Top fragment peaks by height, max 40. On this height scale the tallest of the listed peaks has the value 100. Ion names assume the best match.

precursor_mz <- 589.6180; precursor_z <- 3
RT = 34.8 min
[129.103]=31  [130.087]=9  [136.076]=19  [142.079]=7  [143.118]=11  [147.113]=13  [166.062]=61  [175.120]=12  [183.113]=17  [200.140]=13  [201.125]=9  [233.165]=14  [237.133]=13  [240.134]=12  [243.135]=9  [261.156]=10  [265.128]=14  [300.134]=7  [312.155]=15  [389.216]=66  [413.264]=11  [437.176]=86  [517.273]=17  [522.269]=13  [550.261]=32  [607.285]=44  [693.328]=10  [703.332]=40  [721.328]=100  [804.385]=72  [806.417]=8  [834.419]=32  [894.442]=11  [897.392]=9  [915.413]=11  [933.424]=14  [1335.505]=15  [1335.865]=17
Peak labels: 147.11 y1 +K | 389.22 y4 +GNA | 517.27 y5 +Q | 703.33 y7 +DA | 804.39 y8 +T | 933.42 y9 +E | 166.06 b1 +[Formyl]-H | 265.13 b2 +V | 437.18 b4 +GD | 550.26 b5 +L | 607.29 b6 +G | 721.33 b7 +N | 834.42 b8 +L | 129.10 y1-H2O | 130.09 y1-NH3 | 200.14 y2-H2O | 201.13 y2-NH3 | 915.41 y9-H2O | 237.13 a2 | 522.27 a5 | 693.33 a7 | 806.42 a8 | 243.14 internal LE
Candidates: {"[Formyl]-HVGDLGNLETDAQGNAK": 0.85}
Mods: formylation on the N-terminus; Calculated mass: 1765.8231 Da; Precursor mass error: +5.1 ppm; Intensity explained: 80%; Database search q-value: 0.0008; Source protein: Superoxide dismutase [Cu-Zn] (SMACR_05035, A0A8S9A5J0); Protein's organism: Sordaria macrospora; Order not shown by the fragments: G3-D4, D11-A12, G14-A16

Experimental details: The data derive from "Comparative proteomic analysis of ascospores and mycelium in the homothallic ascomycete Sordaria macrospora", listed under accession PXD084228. The sample comes from Sordaria macrospora. Recorded for this sample: genotype: wild type; medium: SWG medium. The protease here was trypsin. Instrument: Q Exactive HF; fragmentation: HCD.